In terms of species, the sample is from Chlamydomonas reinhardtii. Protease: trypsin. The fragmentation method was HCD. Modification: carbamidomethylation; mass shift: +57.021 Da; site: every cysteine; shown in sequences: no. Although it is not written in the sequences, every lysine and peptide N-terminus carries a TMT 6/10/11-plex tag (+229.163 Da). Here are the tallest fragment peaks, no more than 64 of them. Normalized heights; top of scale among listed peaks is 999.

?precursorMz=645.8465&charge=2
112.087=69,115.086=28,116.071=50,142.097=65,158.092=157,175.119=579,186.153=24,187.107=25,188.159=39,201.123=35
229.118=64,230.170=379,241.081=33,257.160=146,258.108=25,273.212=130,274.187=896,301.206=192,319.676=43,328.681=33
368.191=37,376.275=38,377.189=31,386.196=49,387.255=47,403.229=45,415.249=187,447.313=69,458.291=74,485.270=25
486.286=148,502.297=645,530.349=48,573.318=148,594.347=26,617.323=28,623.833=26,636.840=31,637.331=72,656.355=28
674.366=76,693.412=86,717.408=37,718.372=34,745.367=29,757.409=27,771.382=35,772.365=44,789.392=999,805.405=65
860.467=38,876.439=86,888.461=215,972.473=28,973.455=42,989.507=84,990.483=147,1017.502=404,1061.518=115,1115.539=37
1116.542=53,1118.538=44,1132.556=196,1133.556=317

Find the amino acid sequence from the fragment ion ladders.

Given a precursor m/z of 645.8465 and a charge of 2+, the neutral mass equals 1289.678 Da.

y ladder from the C-terminus, baseline water + proton = 19.018:
y1 175.119: +156.101 = R
y2 274.187: +99.068 = V
y3 403.229: +129.042 = E
y4 502.297: +99.068 = V
y5 617.323: +115.026 = D
y6 718.372: +101.049 = T
y7 805.405: +87.033 = S
y8 876.439: +71.034 = A
y9 990.483: +114.044 = N
The last y ion falls 300.20 short of MH+, which corresponds to A with the terminal +229.16

b ladder as read from the N-terminus, with a proton (1.007) as the base:
b1 301.206: +300.199 = A with the terminal +229.16
b2 415.249: +114.043 = N
b3 486.286: +71.037 = A
b4 573.318: +87.032 = S
b5 674.366: +101.048 = T
b6 789.392: +115.026 = D
b7 888.461: +99.069 = V
b8 1017.502: +129.041 = E
What is left from the last b ion to MH+ less water: 255.17 = a gap that fits R + V (order open)

The peptide ANASTDVEVR is the match, with a theoretical mass of 1289.678 Da.

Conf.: 99%
Peak assignments: 175.119 -> y1 | 274.187 -> y2 | 403.229 -> y3 | 502.297 -> y4 | 617.323 -> y5 | 718.372 -> y6 | 805.405 -> y7 | 876.439 -> y8 | 990.483 -> y9 | 301.206 -> b1 | 415.249 -> b2 | 486.286 -> b3 | 573.318 -> b4 | 674.366 -> b5 | 789.392 -> b6 | 888.461 -> b7 | 1017.502 -> b8 | 158.092 -> y1-NH3 | 257.160 -> y2-NH3 | 485.270 -> y4-NH3 | 972.473 -> y9-H2O | 973.455 -> y9-NH3 | 656.355 -> b5-H2O | 771.382 -> b6-H2O | 772.365 -> b6-NH3 | 273.212 -> a1 | 387.255 -> a2 | 458.291 -> a3 | 860.467 -> a7 | 989.507 -> a8 | 636.840 -> precursor-H2O(2+) | 637.331 -> precursor-NH3(2+) | 201.123 -> int. VE-CO | 229.118 -> int. VE | 112.087 -> Imm-R-NH3 | 230.170 -> intact tag